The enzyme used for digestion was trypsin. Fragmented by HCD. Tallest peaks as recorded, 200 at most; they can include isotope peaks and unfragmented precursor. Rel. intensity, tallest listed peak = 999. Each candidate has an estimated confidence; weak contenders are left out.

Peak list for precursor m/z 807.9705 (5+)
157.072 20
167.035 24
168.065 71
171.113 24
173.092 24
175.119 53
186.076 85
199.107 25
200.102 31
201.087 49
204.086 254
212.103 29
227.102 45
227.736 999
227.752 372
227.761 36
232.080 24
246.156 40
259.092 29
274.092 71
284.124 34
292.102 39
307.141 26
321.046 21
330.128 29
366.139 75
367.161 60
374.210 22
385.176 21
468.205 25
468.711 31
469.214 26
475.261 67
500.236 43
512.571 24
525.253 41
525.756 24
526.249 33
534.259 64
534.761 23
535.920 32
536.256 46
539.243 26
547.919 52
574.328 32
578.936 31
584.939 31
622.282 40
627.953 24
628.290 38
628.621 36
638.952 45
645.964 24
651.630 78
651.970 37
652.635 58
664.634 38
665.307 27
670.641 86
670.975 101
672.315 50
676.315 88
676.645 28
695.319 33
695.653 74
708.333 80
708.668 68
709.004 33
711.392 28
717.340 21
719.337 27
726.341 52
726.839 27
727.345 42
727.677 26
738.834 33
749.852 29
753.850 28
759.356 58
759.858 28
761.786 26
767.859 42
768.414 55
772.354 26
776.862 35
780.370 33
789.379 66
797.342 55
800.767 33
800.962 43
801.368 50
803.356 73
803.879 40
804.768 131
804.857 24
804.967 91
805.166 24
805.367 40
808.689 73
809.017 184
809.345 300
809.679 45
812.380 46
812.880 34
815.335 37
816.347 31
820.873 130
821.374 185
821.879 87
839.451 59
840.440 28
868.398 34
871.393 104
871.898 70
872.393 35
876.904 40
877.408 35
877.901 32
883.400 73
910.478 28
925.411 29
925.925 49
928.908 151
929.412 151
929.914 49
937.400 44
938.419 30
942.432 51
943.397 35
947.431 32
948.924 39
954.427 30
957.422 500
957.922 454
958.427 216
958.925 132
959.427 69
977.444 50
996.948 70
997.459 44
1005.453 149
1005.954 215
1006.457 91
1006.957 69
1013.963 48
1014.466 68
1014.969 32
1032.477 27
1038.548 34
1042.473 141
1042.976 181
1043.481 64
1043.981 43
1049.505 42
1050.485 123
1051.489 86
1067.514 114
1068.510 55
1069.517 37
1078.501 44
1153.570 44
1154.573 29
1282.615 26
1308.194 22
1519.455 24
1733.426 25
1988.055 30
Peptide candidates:
1. QATAQSHTEIPEGTTAEEAGIGDTPNM[Oxidation]EDQAAGHVTQAR (99%)
Modified residues: oxidation on M27
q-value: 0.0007
Order taken from the database: Q1-A2, T3-E9, P11-T14, E18-A19, N26-M27
Peak identities: 175.12 (y(1)), 200.10 (b(2)), 246.16 (y(2)), 284.12 (b(3)-NH3), 330.13 (internal AEE), 374.21 (y(3)), 468.71 (b(9)-H2O^2+), 469.21 (b(9)-H2O^2+ isotope), 475.26 (y(4)), 525.25 (b(10)-H2O^2+), 525.76 (b(10)-H2O^2+ isotope), 534.26 (b(10)^2+), 534.76 (b(10)^2+ isotope), 574.33 (y(5)), 676.32 (y(19)^3+), 676.65 (y(19)^3+ isotope), 695.32 (y(20)^3+), 695.65 (y(20)^3+ isotope), 711.39 (y(6)), 717.34 (b(14)-H2O^2+), 726.34 (b(14)^2+), 726.84 (b(14)^2+ isotope), 727.35 (b(14)^2+ 2nd isotope), 767.86 (b(15)-H2O^2+), 768.41 (y(7)), 772.35 (y(14)^2+), 776.86 (b(15)^2+), 803.88 (b(16)-NH3^2+), 812.38 (b(16)^2+), 812.88 (b(16)^2+ isotope), 820.87 (y(15)^2+), 821.37 (y(15)^2+ isotope), 821.88 (y(15)^2+ 2nd isotope), 839.45 (y(8)), 868.40 (b(17)-NH3^2+), 871.39 (y(16)^2+), 871.90 (y(16)^2+ isotope), 872.39 (y(16)^2+ 2nd isotope), 876.90 (b(17)^2+), 877.41 (b(17)^2+ isotope), 910.48 (y(9)), 928.91 (y(17)^2+), 929.41 (y(17)^2+ isotope), 929.91 (y(17)^2+ 2nd isotope), 937.40 (b(9)-NH3), 954.43 (b(9)), 957.42 (y(18)^2+), 957.92 (y(18)^2+ isotope), 958.43 (y(18)^2+ 2nd isotope), 958.93 (y(18)^2+ 3rd isotope), 996.95 (b(20)-NH3^2+), 997.46 (b(20)-NH3^2+ isotope), 1005.45 (b(20)^2+), 1005.95 (b(20)^2+ isotope), 1006.46 (b(20)^2+ 2nd isotope), 1006.96 (b(20)^2+ 3rd isotope), 1013.96 (y(19)^2+), 1014.47 (y(19)^2+ isotope), 1014.97 (y(19)^2+ 2nd isotope), 1038.55 (y(10)), 1042.47 (y(20)^2+), 1042.98 (y(20)^2+ isotope), 1043.48 (y(20)^2+ 2nd isotope), 1043.98 (y(20)^2+ 3rd isotope), 1049.51 (b(10)-H2O), 1050.49 (b(10)-NH3), 1051.49 (b(10)-NH3 isotope), 1067.51 (b(10)), 1068.51 (b(10) isotope), 1069.52 (b(10) 2nd isotope), 1153.57 (y(11)), 1154.57 (y(11) isotope), 1282.62 (y(12))